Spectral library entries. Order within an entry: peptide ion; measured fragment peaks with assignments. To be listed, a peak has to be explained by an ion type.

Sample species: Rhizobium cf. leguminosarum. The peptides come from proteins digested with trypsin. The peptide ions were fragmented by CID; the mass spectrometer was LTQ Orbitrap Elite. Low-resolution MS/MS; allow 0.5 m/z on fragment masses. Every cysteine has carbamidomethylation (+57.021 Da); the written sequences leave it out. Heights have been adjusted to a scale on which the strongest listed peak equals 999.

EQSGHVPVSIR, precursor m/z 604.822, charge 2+
375.07, 35 [y3] / 476.09, 59 [y9++] / 521.06, 117 [b5-H2O] / 539.09, 29 [b5] / 571.21, 455 [y5] /
572.21, 126 [y5 iso1] / 595.77, 999 [precursor-H2O++] / 620.18, 141 [b6-H2O] / 638.17, 140 [b6] / 639.10, 32 [b6 iso1] /
670.34, 90 [y6] / 671.33, 31 [y6 iso1] / 834.34, 13 [b8] / 951.39, 46 [y9] / 952.50, 18 [y9 iso1]
Probability correct: 99%